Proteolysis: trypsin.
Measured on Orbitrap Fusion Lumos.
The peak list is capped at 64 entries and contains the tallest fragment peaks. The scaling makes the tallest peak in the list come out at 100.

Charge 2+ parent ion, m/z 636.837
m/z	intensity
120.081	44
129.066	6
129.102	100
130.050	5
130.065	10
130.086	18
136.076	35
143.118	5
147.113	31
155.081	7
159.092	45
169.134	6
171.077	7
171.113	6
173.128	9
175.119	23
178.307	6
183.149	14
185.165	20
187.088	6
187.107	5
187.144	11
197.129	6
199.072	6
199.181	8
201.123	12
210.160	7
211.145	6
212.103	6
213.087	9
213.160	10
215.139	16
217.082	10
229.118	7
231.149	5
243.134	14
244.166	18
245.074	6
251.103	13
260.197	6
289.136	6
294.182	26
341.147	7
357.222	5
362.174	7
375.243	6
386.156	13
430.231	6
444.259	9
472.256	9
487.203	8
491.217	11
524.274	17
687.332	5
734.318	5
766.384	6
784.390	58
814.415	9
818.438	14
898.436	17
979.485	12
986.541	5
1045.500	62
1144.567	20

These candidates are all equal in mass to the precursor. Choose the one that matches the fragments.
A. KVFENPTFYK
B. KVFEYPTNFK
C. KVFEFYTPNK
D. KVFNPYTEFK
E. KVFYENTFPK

Answer: D, KVFNPYTEFK. b and y ion matches: 5 for A, 7 for B, 6 for C, 10 for D and 6 for E.

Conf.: 99%
Ion assignments: 129.102 = y1-H2O+ | 1045.500 = y8+ | 784.390 = y6+ | 120.081 = immonium F | 136.076 = immonium Y | 147.113 = y1+ | 294.182 = y2+ | 1144.567 = y9+ | 130.086 = y1-NH3+ | 524.274 = y4+ | 898.436 = y7+ | 979.485 = b8+ | 491.217 = int(PYTE) | 472.256 = b4-NH3+ | 362.174 = int(PYT) | 210.160 = b2-H2O+ | 211.145 = b2-NH3+ | 212.103 = int(NP) | 375.243 = b3+ | 766.384 = y6-H2O+ | 687.332 = y5+